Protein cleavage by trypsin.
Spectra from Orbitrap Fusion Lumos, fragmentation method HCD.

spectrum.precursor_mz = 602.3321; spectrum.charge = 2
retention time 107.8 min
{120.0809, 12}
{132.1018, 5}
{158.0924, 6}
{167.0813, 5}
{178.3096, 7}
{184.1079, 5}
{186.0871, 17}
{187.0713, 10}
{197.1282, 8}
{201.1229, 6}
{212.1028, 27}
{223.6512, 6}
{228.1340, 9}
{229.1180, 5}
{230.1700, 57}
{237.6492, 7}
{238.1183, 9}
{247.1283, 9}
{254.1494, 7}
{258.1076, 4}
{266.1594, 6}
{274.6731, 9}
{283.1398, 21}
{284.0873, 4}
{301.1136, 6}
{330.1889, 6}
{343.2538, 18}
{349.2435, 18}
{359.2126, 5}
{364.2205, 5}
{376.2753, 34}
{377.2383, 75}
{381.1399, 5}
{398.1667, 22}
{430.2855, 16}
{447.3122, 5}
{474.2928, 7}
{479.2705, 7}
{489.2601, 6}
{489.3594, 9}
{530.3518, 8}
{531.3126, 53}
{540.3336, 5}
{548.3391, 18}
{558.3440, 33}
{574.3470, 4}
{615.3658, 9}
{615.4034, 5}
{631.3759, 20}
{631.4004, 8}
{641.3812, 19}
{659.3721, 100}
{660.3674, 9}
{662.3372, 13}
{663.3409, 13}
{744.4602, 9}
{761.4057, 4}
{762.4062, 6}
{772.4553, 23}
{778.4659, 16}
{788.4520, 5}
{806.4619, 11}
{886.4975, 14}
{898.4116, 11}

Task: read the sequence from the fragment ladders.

The precursor appears at m/z 602.3321 with charge 2+; its neutral mass is 1202.650 Da.

b series (read from the N-terminus; start 1.007, a proton):
b1 377.2383: +376.2310 = F with the terminal +229.16
b2 474.2928: +97.0545 = P
b3 531.3126: +57.0198 = G
b4 659.3721: +128.0595 = Q
b5 772.4553: +113.0832 = L/I
b6 886.4975: +114.0422 = N
Step from the final b ion to the whole peptide (MH+ - H2O): 299.15 = a gap that fits L/I + W (order open)

These steps get as far as [TMT6plex]-FPGQLN{299.15}, leaving the gaps open. Mass does not tell L from I, so L stands for either.

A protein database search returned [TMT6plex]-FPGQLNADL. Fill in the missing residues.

ADL accounts for the 299.15 gap (calc. 299.148).
Total: 1202.650 Da calculated, 1202.650 Da from the precursor.

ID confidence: 99%
Peak annotations: 120.0809 [imm F]; 132.1018 [y1]; 229.1180 [y2-H2O]; 230.1700 [intact tag]; 247.1283 [y2]; 283.1398 [PGQ internal]; 301.1136 [NAD internal]; 349.2435 [a1]; 377.2383 [b1]; 474.2928 [b2]; 531.3126 [b3]; 631.3759 [a4]; 659.3721 [b4]; 744.4602 [a5]; 772.4553 [b5]; 886.4975 [b6]